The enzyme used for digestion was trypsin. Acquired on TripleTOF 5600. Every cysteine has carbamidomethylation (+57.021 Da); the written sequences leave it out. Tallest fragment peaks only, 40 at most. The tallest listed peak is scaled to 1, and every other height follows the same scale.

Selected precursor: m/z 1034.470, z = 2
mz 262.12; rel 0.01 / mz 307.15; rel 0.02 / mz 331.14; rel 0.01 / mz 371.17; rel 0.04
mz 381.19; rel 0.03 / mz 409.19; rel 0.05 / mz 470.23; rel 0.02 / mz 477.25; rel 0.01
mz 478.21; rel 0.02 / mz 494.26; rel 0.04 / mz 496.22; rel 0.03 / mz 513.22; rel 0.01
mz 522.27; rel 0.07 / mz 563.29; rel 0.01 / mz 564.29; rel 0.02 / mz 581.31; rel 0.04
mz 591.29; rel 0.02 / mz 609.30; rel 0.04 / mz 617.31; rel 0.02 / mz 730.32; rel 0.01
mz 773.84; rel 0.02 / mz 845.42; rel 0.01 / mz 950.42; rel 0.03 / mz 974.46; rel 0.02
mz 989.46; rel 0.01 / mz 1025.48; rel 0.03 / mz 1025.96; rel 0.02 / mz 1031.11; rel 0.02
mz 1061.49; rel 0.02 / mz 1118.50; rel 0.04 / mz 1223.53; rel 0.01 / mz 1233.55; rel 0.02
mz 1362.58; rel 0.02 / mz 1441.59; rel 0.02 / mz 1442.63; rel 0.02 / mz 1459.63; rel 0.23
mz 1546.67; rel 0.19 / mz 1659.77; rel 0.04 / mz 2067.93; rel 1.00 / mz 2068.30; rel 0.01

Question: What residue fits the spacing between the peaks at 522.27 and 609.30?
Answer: A gap of 87.03 fits serine (S), residue mass 87.03.

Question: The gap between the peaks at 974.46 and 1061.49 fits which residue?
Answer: The separation is 87.03, consistent with serine (S) at residue mass 87.03.

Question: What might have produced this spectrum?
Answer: GFGFISPEDGSEDLFVHQS
Conf.: 0.99

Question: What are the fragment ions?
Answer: 262.12 [b3]; 371.17 [y3]; 381.19 [a4]; 409.19 [b4]; 470.23 [y4]; 522.27 [b5]; 581.31 [a6]; 591.29 [b6-H2O]; 609.30 [b6]; 617.31 [y5]; 730.32 [y13++]; 773.84 [y14++]; 845.42 [y7]; 950.42 [b9]; 974.46 [y8]; 1025.48 [precursor-H2O++]; 1025.96 [precursor-NH3++]; 1061.49 [y9]; 1118.50 [y10]; 1223.53 [b12]; 1233.55 [y11]; 1362.58 [y12]; 1442.63 [y13-NH3]; 1459.63 [y13]; 1546.67 [y14]; 1659.77 [y15]; 2067.93 [precursor]

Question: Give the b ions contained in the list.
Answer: b3, b4, b5, b6, b9 and b12.

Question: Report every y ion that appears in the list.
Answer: y3, y4, y5, y7, y8, y9, y10, y11, y12, y13, y14 and y15.

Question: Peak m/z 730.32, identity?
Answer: The peak at m/z 730.32 belongs to y13++, i.e. the last 13 residues (PEDGSEDLFVHQS), charge 2+.